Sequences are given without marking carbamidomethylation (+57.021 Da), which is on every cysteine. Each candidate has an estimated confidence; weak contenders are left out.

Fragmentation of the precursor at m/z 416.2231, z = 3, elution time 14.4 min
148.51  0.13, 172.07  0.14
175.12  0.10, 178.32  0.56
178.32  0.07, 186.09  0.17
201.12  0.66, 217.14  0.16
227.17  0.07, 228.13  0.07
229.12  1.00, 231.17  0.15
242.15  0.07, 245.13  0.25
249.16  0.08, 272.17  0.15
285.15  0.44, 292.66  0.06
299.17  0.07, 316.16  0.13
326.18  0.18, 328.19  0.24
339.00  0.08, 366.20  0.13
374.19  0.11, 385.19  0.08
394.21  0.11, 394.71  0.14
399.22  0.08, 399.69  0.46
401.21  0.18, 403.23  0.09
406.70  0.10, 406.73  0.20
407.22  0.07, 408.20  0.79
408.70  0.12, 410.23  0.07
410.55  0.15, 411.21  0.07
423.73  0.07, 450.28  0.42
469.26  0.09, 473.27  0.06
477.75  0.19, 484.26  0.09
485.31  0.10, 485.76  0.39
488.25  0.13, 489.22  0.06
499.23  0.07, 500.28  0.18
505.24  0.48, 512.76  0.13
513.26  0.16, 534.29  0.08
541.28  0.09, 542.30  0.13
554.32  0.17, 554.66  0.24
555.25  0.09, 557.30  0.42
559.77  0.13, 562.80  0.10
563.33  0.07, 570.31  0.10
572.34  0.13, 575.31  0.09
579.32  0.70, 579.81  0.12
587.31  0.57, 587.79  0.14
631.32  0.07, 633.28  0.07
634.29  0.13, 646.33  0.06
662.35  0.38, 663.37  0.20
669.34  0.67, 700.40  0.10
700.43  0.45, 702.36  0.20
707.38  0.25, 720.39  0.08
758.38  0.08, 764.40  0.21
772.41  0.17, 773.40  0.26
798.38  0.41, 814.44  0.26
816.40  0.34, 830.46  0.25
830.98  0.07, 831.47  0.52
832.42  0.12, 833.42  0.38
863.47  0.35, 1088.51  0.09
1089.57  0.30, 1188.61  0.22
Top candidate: YLREQGVEPR
Confidence: near certain, 99%
Mods: none
Formula: C54H87N17O17
Intensity explained: 31%
Backbone bonds with an ion: 9 of 9
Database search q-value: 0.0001
Precursor neutral mass: 1245.647 Da
Stretches of unproven order: none
Labelled peaks: 175.12: y1+; 272.17: y2+; 401.21: y3+; 500.28: y4+; 557.30: y5+; 485.76: y8++; 542.30: y9++; 385.19: z3+; 484.26: z4+; 541.28: z5+; 669.34: z6+; 798.38: z7+; 477.75: z8++; 534.29: z9++; 374.19: b6++; 423.73: b7++; 488.25: b8++; 450.28: c3+; 579.32: c4+; 707.38: c5+; 764.40: c6+; 863.47: c7+; 1089.57: c9+; 249.16: a2+; 410.55: parent-NH3+++; 285.15: QGV internal

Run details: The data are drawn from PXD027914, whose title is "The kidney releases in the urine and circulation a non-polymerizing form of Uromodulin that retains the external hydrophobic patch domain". Experimental condition: organism: Homo sapiens; method: Orbitrap Fusion Lumos, trypsin digest, EThcD. Protein cleavage by trypsin. Ions fragmented via EThcD.